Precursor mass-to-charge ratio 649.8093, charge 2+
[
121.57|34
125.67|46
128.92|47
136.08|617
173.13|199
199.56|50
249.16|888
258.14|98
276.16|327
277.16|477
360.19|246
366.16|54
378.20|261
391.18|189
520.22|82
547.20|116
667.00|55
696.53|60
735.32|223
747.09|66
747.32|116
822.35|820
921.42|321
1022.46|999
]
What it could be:
* YLTVSSGAEN[+0.9840]EK: 99%
Error: +0.2 ppm; Share of listed intensity explained: 87%; Bond coverage: 7 of 11; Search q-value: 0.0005; Species: Trichoplusia ni; Measured neutral mass: 1297.604 Da
Explained peaks: 136.08 [imm. Y] | 249.16 [a2] | 258.14 [y2-H2O] | 276.16 [y2] | 277.16 [b2] | 360.19 [b3-H2O] | 378.20 [b3] | 391.18 [y3] | 520.22 [y4] | 735.32 [y7] | 822.35 [y8] | 921.42 [y9] | 1022.46 [y10]

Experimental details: Organisms in this study: Spodoptera frugiperda and Trichoplusia ni. Digestion protease: trypsin. The software merged each recognised isotope cluster into one peak at charge 1.